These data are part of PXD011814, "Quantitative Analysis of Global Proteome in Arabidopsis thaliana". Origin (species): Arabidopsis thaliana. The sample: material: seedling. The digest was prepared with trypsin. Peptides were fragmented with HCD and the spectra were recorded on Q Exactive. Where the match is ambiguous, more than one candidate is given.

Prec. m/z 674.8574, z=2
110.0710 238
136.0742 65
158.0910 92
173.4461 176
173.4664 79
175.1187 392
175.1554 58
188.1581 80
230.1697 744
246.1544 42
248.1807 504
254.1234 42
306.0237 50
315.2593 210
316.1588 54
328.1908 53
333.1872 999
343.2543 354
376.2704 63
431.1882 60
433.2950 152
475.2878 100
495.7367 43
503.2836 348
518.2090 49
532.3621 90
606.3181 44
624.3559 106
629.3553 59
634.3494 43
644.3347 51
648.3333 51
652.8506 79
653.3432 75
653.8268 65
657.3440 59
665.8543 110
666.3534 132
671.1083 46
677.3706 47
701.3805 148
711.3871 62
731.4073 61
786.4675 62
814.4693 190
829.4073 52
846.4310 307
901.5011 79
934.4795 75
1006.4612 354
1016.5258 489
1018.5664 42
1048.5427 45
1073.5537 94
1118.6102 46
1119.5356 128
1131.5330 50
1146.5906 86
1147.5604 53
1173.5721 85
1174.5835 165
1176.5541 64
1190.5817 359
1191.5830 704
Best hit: [TMT6plex]-LC[Carbamidomethyl]PTLSDGTR
ID confidence: 99%
PTMs: a TMT 6/10/11-plex tag on the N-terminus and carbamidomethylation on C2; Monoisotopic mass: 1347.7019 Da; Bond coverage: 8 of 9; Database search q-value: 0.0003; Measured neutral mass: 1347.700 Da
Peak annotations: 175.12 -> y(1)+; 333.19 -> y(3)+; 648.33 -> y(6)+; 846.43 -> y(8)+; 1006.46 -> y(9)+; 343.25 -> b(1)+; 503.28 -> b(2)+; 701.38 -> b(4)+; 814.47 -> b(5)+; 901.50 -> b(6)+; 1016.53 -> b(7)+; 1073.55 -> b(8)+; 158.09 -> y(1)-NH3+; 316.16 -> y(3)-NH3+; 431.19 -> y(4)-NH3+; 829.41 -> y(8)-NH3+; 315.26 -> a(1)+; 475.29 -> a(2)+; 665.85 -> prec-H2O++; 230.17 -> whole tag; 666.35 -> prec-H2O++ iso1